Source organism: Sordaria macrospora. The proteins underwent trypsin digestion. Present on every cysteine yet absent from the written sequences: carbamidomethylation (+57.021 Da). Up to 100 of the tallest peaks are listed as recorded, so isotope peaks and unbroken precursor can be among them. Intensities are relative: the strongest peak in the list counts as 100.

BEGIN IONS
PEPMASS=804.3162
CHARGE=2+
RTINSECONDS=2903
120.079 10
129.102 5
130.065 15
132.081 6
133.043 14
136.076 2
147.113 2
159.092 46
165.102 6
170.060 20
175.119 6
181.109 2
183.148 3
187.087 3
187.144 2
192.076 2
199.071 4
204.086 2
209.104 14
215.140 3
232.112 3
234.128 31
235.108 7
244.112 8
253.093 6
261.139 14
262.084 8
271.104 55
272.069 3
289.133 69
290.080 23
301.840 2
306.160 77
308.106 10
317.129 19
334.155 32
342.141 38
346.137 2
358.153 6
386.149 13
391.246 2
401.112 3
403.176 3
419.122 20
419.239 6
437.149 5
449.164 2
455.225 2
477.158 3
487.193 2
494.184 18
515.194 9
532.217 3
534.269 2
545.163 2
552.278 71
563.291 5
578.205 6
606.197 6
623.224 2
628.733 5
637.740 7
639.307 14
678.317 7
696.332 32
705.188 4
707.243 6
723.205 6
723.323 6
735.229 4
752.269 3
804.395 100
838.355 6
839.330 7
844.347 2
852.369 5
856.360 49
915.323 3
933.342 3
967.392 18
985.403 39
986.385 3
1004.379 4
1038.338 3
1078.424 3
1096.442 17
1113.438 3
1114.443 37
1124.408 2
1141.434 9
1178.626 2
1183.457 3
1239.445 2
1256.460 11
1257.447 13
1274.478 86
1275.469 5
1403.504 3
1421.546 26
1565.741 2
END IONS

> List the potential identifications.
WFCEECGSPIAHD - 0.99

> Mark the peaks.
- Imm-F, 120.079
- Imm-C(cam), 133.043
- Imm-W, 159.092
- AH-CO internal, 181.109
- AH internal, 209.104
- y2-H2O, 253.093
- CE-CO internal, 262.084
- y2, 271.104
- CE-H2O internal, 272.069
- CE internal, 290.080
- a2, 306.160
- FC internal, 308.106
- b2, 334.155
- y3, 342.141
- CEE-H2O internal, 401.112
- CEE internal, 419.122
- PIAH internal, 419.239
- FCE internal, 437.149
- y4, 455.225
- b3, 494.184
- y5-H2O, 534.269
- y5, 552.278
- b4, 623.224
- y11-H2O²⁺, 628.733
- y11²⁺, 637.740
- y6, 639.307
- y7-H2O, 678.317
- y7, 696.332
- b5, 752.269
- y8-H2O, 838.355
- y8, 856.360
- y9-H2O, 967.392
- y9, 985.403
- b8-H2O, 1038.338
- y10-H2O, 1096.442
- y10, 1114.443
- y11-H2O, 1256.460
- y11, 1274.478
- y12, 1421.546

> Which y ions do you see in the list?
y2, y3, y4, y5, y6, y7, y8, y9, y10, y11 and y12.

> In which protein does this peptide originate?
CENP-V/GFA domain-containing protein (SMACR_06573, A0A8S8ZSD7), residues 74 to 86.